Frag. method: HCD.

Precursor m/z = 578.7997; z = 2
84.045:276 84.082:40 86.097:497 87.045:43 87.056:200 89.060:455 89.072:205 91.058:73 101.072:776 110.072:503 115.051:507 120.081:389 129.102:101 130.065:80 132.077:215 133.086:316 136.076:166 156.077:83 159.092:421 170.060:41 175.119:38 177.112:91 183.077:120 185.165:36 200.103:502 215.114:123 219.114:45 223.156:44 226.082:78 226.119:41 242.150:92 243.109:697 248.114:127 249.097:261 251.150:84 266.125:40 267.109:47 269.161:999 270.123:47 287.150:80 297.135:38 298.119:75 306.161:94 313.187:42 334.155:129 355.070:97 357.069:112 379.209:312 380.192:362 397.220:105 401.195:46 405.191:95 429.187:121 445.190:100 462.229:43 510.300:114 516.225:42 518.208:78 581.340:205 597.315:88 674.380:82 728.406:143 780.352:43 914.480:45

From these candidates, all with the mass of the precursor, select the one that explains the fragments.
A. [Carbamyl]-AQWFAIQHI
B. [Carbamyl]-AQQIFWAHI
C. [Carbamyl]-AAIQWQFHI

(A)
How many b and y ions match? 9 for A, 4 for B and 2 for C.

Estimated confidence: very strong
What each peak is: 269.161 is y2, 397.220 is y3, 510.300 is y4, 581.340 is y5, 728.406 is y6, 914.480 is y7, 115.051 is b1, 243.109 is b2, 429.187 is b3, 251.150 is y2-H2O, 379.209 is y3-H2O, 380.192 is y3-NH3, 226.082 is b2-NH3, 87.056 is a1, 215.114 is a2, 401.195 is a3, 219.114 is FA internal, 242.150 is IQ internal, 266.125 is QH internal, 306.161 is WF-CO internal, 313.187 is AIQ internal, 334.155 is WF internal, 405.191 is WFA internal, 84.045 is immonium Q-NH3, 86.097 is immonium L/I, 101.072 is immonium Q, 110.072 is immonium H, 120.081 is immonium F, 159.092 is immonium W